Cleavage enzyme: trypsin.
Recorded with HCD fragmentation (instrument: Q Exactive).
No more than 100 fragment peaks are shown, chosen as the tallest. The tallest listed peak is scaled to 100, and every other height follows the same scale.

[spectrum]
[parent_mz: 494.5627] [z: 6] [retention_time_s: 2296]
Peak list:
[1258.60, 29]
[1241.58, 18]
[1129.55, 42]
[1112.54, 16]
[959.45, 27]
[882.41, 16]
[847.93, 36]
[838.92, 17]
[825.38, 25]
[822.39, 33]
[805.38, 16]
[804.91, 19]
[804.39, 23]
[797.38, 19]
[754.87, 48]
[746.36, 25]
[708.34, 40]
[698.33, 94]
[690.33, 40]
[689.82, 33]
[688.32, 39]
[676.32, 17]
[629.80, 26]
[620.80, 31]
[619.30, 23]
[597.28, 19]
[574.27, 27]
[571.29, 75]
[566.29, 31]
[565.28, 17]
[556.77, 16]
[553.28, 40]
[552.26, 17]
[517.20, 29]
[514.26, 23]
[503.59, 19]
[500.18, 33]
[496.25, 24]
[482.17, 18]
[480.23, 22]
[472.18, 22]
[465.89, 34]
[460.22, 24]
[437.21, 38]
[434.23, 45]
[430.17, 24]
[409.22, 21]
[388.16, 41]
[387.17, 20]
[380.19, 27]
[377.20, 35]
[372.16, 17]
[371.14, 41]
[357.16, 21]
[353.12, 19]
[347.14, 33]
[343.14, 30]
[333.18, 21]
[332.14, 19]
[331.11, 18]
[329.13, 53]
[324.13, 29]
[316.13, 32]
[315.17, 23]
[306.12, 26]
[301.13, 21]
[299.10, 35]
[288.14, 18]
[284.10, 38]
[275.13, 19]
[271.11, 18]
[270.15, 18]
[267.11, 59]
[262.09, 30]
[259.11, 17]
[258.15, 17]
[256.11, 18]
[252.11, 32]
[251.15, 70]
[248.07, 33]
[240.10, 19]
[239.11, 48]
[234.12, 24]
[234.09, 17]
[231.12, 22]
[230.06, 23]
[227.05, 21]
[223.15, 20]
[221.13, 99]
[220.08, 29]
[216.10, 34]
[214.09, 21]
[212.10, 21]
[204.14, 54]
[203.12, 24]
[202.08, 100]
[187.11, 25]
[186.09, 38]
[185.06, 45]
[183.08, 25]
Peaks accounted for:
204.14 → y1
333.18 → y2
434.23 → y3
571.29 → y4
708.34 → y5
822.39 → y6
959.45 → y7
480.23 → y7(2+)
1129.55 → y9
565.28 → y9(2+)
1258.60 → y10
629.80 → y10(2+)
698.33 → y11(2+)
465.89 → y11(3+)
754.87 → y12(2+)
503.59 → y12(3+)
847.93 → y14(2+)
202.08 → b2
388.16 → b3
517.20 → b4
187.11 → y1-NH3
315.17 → y2-H2O
553.28 → y4-H2O
690.33 → y5-H2O
1112.54 → y9-NH3
556.77 → y9-NH3(2+)
1241.58 → y10-NH3
620.80 → y10-H2O(2+)
689.82 → y11-NH3(2+)
746.36 → y12-NH3(2+)
838.92 → y14-H2O(2+)
185.06 → b2-NH3
371.14 → b3-NH3
500.18 → b4-NH3
220.08 → internal-C(cam)S-CO
223.15 → internal-LH-CO
230.06 → internal-C(cam)S-H2O
234.09 → internal-TC(cam)-CO
239.11 → internal-HT
248.07 → internal-C(cam)S
251.15 → internal-LH
252.11 → internal-HN
262.09 → internal-TC(cam)
267.11 → internal-HE
275.13 → internal-HH
288.14 → internal-WE-CO
306.12 → internal-HEG-H2O
316.13 → internal-WE
324.13 → internal-HEG
329.13 → internal-C(cam)SV-H2O
347.14 → internal-C(cam)SV
380.19 → internal-LHE
387.17 → internal-WEA
430.17 → internal-NWE
Leading candidate: SNWEAGNTFTC(cam)SVLHEGLHNHHTEK(cam)
Estimated probability: 50%
Lower-ranked matches: SNWEAGNTFTC(cam)SVLHEGLHNHHTE(cam)K (confidence 15%); SNWEAGNTFTC(cam)SVLHEGLHNHH(cam)TEK (confidence 5%); other (confidence 30%)